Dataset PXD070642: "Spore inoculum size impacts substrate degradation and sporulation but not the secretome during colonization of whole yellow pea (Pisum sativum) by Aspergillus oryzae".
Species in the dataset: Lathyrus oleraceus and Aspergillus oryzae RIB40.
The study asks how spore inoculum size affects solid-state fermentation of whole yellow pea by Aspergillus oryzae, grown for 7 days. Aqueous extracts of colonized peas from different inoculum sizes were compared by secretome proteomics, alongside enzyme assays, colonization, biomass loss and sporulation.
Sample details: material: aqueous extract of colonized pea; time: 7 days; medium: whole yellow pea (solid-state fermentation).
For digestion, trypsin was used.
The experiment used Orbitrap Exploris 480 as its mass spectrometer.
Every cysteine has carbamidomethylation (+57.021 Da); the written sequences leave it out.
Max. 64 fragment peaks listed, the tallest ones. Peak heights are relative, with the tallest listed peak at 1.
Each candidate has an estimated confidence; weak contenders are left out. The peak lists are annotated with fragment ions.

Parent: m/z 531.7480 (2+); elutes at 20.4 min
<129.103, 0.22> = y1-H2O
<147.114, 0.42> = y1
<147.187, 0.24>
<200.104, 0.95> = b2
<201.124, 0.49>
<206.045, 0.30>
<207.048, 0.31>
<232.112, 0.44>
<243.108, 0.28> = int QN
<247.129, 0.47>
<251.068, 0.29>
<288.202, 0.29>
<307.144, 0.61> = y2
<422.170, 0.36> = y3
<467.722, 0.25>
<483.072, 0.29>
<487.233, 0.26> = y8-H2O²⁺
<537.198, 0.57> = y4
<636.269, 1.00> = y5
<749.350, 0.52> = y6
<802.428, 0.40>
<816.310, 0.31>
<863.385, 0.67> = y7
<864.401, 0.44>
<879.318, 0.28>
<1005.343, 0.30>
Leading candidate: AQNIVDDCK
ID confidence: almost certain
PTMs: only the fixed ones; Monoisotopic mass: 1061.4812 Da; Intensity explained: 53%; Bonds covered: 7 of 8; Taxon: Aspergillus oryzae; Termini: one end was not made by the enzyme; Order not shown by the fragments: A1-Q2